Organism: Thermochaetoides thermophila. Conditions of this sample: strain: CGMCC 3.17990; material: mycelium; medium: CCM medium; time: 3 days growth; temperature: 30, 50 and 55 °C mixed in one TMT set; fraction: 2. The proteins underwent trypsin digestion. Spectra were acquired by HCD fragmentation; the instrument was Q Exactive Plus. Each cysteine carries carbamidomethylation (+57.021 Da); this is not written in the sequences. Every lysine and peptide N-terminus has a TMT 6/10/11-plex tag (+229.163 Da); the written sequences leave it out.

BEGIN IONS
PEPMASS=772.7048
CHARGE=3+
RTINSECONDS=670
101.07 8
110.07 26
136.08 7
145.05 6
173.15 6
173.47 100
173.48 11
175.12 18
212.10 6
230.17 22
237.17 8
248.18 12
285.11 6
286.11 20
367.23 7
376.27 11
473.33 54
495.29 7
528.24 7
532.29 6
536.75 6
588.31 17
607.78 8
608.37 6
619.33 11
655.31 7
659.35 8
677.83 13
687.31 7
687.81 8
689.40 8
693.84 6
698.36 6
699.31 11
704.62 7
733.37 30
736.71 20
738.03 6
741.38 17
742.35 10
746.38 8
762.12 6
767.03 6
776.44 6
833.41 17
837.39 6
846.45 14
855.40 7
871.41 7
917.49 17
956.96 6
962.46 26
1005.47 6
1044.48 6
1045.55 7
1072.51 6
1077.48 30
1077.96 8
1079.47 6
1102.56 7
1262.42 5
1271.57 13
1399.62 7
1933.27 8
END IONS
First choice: SSSQNLAQGHDESSAPSQTR (99%)
PTMs: only the fixed ones
Formula: C89[13C]4H151N30[15N]O38
Calculated monoisotopic mass: 2315.0941 Da
Precursor error: -0.7 ppm
Share of listed intensity explained: 41%
Cleavages seen: 13 of 19
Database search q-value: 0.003
Source protein: Nucleoporin NUP53 (NUP53, G0S156)
Residues: 107-126
Protein's organism: Chaetomium thermophilum
Observed mass: 2315.093 Da
Cleavage: one end was not made by the enzyme
Residues whose order the peaks leave open: S1-Q4, P16-T19
Fragment ions:
733.37: b5
1077.48: y10
110.07: imm(H)
962.46: y9
230.17: intact tag
175.12: y1
917.49: b7
588.31: y5
833.41: y8
846.45: b6
677.83: b11++
1271.57: y12
619.33: b4
742.35: b12++
746.38: y7
659.35: y6
607.78: y11++
101.07: imm(Q)
1045.55: b8
1399.62: y13
1102.56: b9
767.03: p-NH3+++